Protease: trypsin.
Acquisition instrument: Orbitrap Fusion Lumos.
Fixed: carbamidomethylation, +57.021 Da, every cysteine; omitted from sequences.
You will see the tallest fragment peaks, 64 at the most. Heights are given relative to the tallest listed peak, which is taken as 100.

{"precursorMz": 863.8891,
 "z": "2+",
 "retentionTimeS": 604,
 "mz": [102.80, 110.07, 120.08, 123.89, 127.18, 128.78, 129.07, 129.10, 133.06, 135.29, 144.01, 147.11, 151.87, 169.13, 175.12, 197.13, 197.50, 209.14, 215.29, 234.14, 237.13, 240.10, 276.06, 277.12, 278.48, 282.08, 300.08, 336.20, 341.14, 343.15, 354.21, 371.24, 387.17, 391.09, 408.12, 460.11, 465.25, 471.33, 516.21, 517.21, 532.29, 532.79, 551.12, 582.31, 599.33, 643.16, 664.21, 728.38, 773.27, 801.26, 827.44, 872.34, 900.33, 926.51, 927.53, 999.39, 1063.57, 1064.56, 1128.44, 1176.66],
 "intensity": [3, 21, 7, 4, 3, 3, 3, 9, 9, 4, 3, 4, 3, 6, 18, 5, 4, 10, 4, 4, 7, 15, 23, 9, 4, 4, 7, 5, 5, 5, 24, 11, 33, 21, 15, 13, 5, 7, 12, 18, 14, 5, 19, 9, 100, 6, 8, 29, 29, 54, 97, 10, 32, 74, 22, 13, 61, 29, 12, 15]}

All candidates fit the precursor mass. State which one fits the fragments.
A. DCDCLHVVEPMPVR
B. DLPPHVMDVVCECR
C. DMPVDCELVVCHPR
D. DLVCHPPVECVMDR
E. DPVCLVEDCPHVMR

It's A: DCDCLHVVEPMPVR. Match counts for b and y ions: 17 for A, 1 for B, 1 for C, 1 for D and 1 for E.

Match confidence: confident, 99%
Fragment annotation: 110.07 -> immonium H, 169.13 -> internal-PV-28, 175.12 -> y1, 197.13 -> internal-PV, 209.14 -> internal-HV-28, 237.13 -> internal-HV, 276.06 -> b2, 336.20 -> internal-HVV, 354.21 -> y3-17, 371.24 -> y3, 391.09 -> b3, 532.29 -> y9^2+, 551.12 -> b4, 582.31 -> y5-17, 599.33 -> y5, 664.21 -> b5, 728.38 -> y6, 773.27 -> a6, 801.26 -> b6, 827.44 -> y7, 872.34 -> a7, 900.33 -> b7, 926.51 -> y8, 999.39 -> b8, 1063.57 -> y9, 1128.44 -> b9, 1176.66 -> y10